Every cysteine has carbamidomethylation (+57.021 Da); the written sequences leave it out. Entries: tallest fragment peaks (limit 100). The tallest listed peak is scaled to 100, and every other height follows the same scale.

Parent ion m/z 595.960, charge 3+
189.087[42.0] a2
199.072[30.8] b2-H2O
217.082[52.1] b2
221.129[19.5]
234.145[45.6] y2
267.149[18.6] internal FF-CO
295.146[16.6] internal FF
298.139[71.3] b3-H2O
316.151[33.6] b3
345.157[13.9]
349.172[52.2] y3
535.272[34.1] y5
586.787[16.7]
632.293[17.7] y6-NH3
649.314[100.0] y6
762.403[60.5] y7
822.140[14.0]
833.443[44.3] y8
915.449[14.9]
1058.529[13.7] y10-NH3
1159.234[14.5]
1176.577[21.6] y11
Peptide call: DTVFFTNQAINSVDSK, 0.99
Mods: none
Elemental formula: C78H120N20O28
Calculated monoisotopic mass: 1784.8581 Da
Matched intensity: 87%
Bonds covered: 9 of 15
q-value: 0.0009
Protein match: Adenylosuccinate synthetase (RvY_17755-1, A0A1D1W6Y8)
Order not fixed by the main ion series: D1-T2, T6-Q8, S12-V13, S15-K16

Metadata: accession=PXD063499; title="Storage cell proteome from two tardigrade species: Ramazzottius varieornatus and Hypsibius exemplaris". The study covers Ramazzottius varieornatus and Hypsibius exemplaris. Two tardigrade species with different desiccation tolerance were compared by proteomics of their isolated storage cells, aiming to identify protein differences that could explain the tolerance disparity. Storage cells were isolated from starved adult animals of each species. Recorded for this sample: material: storage cells; treatment: starved 48 h. Protein digestion was performed with trypsin. Peptides were fragmented with HCD and the spectra were recorded on Orbitrap Exploris 480.